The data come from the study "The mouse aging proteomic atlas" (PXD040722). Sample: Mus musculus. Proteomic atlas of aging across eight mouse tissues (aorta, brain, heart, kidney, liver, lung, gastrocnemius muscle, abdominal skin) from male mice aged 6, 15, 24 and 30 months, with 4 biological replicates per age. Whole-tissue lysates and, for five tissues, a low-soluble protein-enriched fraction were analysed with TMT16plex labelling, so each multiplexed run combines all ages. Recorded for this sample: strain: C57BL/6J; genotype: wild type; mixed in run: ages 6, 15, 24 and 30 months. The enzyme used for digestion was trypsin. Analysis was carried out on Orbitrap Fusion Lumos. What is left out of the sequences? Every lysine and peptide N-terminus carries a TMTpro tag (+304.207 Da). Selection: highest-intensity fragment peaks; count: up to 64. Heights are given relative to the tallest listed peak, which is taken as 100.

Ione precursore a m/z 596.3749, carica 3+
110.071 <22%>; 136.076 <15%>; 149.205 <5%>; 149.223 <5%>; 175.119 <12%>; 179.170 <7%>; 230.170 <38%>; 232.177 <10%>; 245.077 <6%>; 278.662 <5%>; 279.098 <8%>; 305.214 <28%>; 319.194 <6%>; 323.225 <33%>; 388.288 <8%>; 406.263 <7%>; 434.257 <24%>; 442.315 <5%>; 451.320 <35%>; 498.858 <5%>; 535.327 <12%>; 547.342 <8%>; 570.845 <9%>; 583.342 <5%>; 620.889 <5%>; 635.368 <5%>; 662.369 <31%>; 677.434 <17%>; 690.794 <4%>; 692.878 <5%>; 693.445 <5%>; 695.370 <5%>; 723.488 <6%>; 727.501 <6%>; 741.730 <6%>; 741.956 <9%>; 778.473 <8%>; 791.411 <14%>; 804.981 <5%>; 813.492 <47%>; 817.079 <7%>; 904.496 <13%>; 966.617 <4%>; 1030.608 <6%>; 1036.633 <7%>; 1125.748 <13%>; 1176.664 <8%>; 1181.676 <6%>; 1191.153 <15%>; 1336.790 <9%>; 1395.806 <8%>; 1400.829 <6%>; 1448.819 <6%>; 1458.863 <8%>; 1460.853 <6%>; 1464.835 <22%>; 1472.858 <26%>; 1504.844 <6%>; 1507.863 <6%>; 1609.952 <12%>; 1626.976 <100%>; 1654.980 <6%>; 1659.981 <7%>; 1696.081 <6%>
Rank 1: ELDELKK (prob. 99%)
Elemental formula: C62[13C]21H142N12[15N]6O23 | Theoretical neutral mass: 1786.1022 Da | Error: +0.4 ppm | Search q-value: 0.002 | Protein match: Sodium/potassium-transporting ATPase subunit alpha-2 (Atp1a2, Q6PIE5) | Taxon: Mus musculus | Measured neutral mass: 1786.103 Da | Order not shown by the fragments: none
Explained peaks:
- 305.214: tag ion
- 406.263: a1+
- 434.257: b1+
- 442.315: y2++
- 451.320: y1+
- 498.858: y3++
- 547.342: b2+
- 620.889: y5++
- 662.369: b3+
- 677.434: y6++
- 791.411: b4+
- 904.496: b5+
- 1125.748: y4+
- 1336.790: b6+